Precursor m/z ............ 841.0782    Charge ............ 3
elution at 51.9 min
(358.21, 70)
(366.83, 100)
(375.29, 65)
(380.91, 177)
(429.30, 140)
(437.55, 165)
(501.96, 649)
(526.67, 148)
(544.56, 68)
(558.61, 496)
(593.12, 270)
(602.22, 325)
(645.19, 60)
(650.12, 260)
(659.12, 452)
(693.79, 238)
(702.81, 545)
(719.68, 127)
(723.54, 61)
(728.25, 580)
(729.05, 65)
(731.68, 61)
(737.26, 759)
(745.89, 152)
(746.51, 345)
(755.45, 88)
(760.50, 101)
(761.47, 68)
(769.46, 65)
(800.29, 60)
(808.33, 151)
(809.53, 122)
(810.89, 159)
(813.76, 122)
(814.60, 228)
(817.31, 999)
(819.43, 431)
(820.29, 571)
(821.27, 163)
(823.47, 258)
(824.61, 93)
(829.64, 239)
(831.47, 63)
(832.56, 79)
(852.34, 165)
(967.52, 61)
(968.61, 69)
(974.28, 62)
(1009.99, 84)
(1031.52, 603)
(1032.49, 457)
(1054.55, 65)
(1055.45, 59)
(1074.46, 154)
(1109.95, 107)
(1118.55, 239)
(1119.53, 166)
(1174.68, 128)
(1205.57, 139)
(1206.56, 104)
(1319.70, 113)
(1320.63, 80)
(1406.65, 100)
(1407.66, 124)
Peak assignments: 501.96 = b7 2+ | 1031.52 = y9 | 702.81 = b11 2+ | 558.61 = b8 2+ | 1032.49 = y9 iso1 | 659.12 = b10 2+ | 819.43 = y7 | 602.22 = b9 2+ | 650.12 = b10-H2O 2+ | 1118.55 = y10 | 380.91 = b5 2+ | 1119.53 = y10 iso1 | 852.34 = b14 2+ | 437.55 = b6 2+ | 1074.46 = b18 2+ | 745.89 = b12 2+ | 429.30 = b2 | 1205.57 = y11 | 1319.70 = y12 | 1109.95 = b19 2+ | 1206.56 = y11 iso1 | 760.50 = b5 or y14 2+ | 1406.65 = y13 | 1009.99 = b17 2+ | 1320.63 = y12 iso1 | 375.29 = y3 | 974.28 = b16 2+
Ranked matches:
  (tmt)-QAPPHIELSNSSPDPM(ox)AEAER (confidence 99%)
Monoisotopic mass: 2520.2118 Da; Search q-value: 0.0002; Source protein: PALM2-AKAP2 fusion protein (PALM2AKAP2, Q9Y2D5); Position in protein: 341-361; Species: Homo sapiens; Precursor neutral mass: 2520.213 Da

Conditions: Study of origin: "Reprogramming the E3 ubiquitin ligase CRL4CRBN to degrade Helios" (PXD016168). The sample analysed here came from Homo sapiens. Conditions of this sample: run type: fraction series; strain: Jurkat; material: cells; health: T-cell acute lymphoblastic leukemia cell line; time: 4 hours; tmt channels: vehicle (DMSO) x3, ALV1 1 µM, ALV2 1 µM; fraction: 22. Enzyme used for proteolysis: trypsin. Note that the data were acquired on Orbitrap Fusion Lumos with CID fragmentation. MS2 resolution: low (0.5 m/z tolerance).